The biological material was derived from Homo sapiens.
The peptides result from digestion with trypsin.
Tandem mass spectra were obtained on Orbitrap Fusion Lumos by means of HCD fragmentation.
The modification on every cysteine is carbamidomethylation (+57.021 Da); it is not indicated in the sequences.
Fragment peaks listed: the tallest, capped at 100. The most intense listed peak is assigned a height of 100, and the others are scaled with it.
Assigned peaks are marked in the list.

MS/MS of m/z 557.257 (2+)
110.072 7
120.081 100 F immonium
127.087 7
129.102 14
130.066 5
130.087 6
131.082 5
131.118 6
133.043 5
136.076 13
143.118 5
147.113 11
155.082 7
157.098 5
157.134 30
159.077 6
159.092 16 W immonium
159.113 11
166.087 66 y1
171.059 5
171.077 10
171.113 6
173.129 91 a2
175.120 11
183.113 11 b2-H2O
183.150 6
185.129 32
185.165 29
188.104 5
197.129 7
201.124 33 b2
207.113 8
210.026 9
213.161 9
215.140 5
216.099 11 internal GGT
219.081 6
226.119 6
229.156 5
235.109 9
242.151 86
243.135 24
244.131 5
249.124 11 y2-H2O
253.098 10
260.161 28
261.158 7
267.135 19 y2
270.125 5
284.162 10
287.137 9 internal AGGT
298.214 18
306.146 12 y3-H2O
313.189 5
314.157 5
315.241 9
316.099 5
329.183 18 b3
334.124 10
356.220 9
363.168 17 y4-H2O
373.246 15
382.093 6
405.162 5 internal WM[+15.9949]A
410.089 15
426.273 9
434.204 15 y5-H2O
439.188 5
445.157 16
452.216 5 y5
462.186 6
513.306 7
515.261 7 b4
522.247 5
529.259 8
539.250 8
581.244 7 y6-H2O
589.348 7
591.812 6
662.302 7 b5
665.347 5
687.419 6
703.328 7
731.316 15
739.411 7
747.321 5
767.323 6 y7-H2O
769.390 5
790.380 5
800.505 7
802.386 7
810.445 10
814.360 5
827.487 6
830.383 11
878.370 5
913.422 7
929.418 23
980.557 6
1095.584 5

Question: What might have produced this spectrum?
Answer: SLQWM[+15.9949]AGGTF
Confidence in the match: 0.98

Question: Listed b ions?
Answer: b2, b3, b4 and b5.

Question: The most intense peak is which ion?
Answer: The m/z 120.081 peak is F immonium, meaning the immonium ion of phenylalanine.

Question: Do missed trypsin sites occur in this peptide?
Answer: Missed cleavages: none.